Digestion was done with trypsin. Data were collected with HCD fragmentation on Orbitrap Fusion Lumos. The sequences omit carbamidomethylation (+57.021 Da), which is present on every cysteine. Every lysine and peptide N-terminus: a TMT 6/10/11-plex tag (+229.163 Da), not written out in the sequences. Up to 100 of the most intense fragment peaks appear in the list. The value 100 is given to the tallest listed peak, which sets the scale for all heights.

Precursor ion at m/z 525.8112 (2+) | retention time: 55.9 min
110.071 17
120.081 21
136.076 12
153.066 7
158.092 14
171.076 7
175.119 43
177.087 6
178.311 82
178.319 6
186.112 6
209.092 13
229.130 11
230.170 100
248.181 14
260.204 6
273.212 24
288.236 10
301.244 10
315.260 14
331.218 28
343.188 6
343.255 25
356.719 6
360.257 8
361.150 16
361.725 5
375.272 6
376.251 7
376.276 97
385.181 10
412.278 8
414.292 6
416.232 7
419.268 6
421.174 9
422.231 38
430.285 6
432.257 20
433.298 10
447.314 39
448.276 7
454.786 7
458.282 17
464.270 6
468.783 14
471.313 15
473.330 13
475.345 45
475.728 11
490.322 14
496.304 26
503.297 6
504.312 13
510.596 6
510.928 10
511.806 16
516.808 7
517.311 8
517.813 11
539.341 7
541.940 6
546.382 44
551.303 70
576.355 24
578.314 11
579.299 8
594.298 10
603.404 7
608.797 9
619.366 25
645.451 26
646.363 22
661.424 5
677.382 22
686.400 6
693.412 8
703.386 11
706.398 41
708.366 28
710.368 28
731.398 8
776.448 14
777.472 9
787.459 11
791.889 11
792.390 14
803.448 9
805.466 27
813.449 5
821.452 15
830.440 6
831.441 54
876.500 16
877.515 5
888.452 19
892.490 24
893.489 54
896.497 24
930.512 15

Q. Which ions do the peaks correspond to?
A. 175.12 = y1+ +R; 432.26 = y4+ +SVA; 708.37 = y6+ +FE; 343.26 = b1+ +L; 490.32 = b2+ +F; 619.37 = b3+ +E; 706.40 = b4+ +S; 805.47 = b5+ +V; 876.50 = b6+ +A; 158.09 = y1-NH3+; 229.13 = y2-NH3+; 787.46 = b5-H2O+; 315.26 = a1+; 777.47 = a5+; 516.81 = precursor-H2O++; 120.08 = imm. F; 230.17 = tag ion; 517.31 = precursor-H2O++ isotope; 517.81 = precursor-H2O++ 2nd isotope

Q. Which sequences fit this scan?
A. LFESVAR (prob. 95%)
Probably mixed in: LDSTGQVVAVK, 3+, precursor 525.66. Ions: 376.28 = y1+; 458.28 = b2+; 475.35 = y2+; 546.38 = y3+; 645.45 = y4+; 646.36 = b4+; 703.39 = b5+; 831.44 = b6+; 930.51 = b7+